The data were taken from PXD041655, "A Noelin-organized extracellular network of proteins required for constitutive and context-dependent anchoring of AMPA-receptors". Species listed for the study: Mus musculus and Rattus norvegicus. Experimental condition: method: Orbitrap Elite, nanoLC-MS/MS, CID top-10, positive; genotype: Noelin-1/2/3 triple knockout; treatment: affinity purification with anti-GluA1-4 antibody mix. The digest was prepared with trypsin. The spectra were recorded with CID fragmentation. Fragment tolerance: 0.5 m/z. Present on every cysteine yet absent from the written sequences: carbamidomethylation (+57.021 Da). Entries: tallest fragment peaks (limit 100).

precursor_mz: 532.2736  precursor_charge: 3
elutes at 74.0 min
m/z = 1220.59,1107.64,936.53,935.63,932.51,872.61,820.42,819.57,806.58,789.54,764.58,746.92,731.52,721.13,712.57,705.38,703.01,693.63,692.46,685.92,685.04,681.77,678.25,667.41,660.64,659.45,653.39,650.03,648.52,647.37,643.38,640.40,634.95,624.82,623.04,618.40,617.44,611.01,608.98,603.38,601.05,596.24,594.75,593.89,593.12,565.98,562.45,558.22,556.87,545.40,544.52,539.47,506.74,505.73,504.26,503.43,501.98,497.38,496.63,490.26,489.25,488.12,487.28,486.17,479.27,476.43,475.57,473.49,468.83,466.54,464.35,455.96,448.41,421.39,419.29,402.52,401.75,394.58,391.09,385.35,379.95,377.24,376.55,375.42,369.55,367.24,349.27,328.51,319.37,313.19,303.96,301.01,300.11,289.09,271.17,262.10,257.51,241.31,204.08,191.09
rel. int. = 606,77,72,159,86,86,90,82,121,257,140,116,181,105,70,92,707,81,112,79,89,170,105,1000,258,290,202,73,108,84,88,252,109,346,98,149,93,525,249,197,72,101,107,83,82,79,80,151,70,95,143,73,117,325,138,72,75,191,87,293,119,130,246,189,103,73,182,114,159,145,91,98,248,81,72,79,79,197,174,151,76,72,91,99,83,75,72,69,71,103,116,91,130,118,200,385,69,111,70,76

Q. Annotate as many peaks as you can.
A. 191.09 (y(2) +GD); 262.10 (y(3) +A); 659.45 (y(7)); 806.58 (y(8) +F); 935.63 (y(9) +E); 377.24 (b(4)); 490.26 (b(5) +I); 603.38 (b(6) +L); 789.54 (b(8) +GE); 468.83 (b(9)^2+ +F); 497.38 (b(10)^2+ +G); 1107.64 (b(11) +N); 1220.59 (b(12) +L); 611.01 (b(12)^2+); 667.41 (b(13)^2+ +I); 703.01 (b(14)^2+ +A); 731.52 (b(15)^2+ +G); 349.27 (a(4))

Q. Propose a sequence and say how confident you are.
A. VGGYILGEFGNLIAGD - confident

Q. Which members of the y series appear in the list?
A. y2, y3, y7, y8 and y9.

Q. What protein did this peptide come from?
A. AP-2 complex subunit alpha-1 (Ap2a1, P17426, Mus musculus), residues 499 to 514; it is shared, with other genes numbering 3.

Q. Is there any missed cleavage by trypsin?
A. None.